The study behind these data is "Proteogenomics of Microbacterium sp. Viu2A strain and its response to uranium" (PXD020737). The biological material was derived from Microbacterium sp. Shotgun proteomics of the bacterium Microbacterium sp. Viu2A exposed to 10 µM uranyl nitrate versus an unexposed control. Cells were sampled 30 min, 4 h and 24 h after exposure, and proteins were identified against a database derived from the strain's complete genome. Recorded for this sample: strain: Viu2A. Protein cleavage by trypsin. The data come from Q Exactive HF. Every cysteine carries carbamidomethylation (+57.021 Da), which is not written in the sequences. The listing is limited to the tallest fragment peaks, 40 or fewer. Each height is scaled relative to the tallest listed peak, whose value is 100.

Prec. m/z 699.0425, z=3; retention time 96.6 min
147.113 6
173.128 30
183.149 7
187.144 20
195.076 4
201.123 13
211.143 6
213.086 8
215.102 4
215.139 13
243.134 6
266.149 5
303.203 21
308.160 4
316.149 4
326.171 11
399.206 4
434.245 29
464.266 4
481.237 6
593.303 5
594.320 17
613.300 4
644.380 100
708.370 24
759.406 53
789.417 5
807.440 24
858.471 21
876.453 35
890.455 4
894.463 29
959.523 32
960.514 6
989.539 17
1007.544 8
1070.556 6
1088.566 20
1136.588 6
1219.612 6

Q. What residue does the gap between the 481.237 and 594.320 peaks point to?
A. The spacing of 113.083 matches leucine or isoleucine (L/I), whose residue mass is 113.084.

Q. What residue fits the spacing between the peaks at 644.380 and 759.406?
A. Taking the difference yields 115.026, in agreement with aspartate (D), residue mass 115.027.

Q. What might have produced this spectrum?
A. TLEHLNVSLETVDPIMGVK
Confidence in the match: confident, 99%
Also possible: nothing close

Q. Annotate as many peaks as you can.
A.
* 147.113 = y1
* 173.128 = internal SL-CO
* 183.149 = internal PI-CO
* 187.144 = a2
* 201.123 = internal SL
* 211.143 = internal PI
* 213.086 = internal DP
* 215.102 = internal VD
* 215.139 = b2
* 243.134 = internal LE
* 303.203 = y3
* 316.149 = internal TVD
* 326.171 = b3-H2O
* 399.206 = internal PIMG
* 434.245 = y4
* 481.237 = b4
* 594.320 = b5
* 644.380 = y6
* 708.370 = b6
* 759.406 = y7
* 789.417 = b7-H2O
* 807.440 = b7
* 858.471 = y8
* 876.453 = b8-H2O
* 894.463 = b8
* 959.523 = y9
* 989.539 = b9-H2O
* 1007.544 = b9
* 1070.556 = y10-H2O
* 1088.566 = y10
* 1136.588 = b10
* 1219.612 = b11-H2O